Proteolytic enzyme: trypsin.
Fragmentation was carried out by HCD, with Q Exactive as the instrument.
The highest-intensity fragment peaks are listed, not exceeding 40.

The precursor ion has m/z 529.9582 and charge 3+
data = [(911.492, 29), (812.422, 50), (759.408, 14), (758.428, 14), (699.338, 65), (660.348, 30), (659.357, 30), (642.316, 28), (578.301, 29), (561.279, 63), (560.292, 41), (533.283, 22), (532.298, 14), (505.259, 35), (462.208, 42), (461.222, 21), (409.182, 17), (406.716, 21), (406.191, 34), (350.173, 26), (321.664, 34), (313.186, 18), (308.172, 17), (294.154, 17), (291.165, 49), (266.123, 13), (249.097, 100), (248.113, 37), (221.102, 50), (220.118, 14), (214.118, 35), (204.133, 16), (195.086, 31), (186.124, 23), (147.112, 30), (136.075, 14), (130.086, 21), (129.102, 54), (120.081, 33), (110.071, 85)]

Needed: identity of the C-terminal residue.
Lysine, symbol K.

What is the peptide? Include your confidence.
QHVNVVVIGHVDSGK
Estimated probability: 0.99
Competing matches: none

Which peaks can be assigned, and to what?
147.112 y1, 204.133 y2, 291.165 y3, 406.191 y4, 505.259 y5, 642.316 y6, 321.664 y6 2+, 699.338 y7, 350.173 y7 2+, 812.422 y8, 406.716 y8 2+, 911.492 y9, 266.123 b2, 578.301 b5, 129.102 y1-H2O, 130.086 y1-NH3, 186.124 y2-H2O, 195.086 y4-NH3 2+, 248.113 b2-H2O, 249.097 b2-NH3, 461.222 b4-H2O, 462.208 b4-NH3, 560.292 b5-H2O, 561.279 b5-NH3, 659.357 b6-H2O, 660.348 b6-NH3, 758.428 b7-H2O, 759.408 b7-NH3, 214.118 internal VN, 294.154 internal GHV, 308.172 internal IGH, 313.186 internal VNV, 409.182 internal GHVD, 110.071 imm. H

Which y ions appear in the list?
y1, y2, y3, y4, y5, y6, y7, y8 and y9.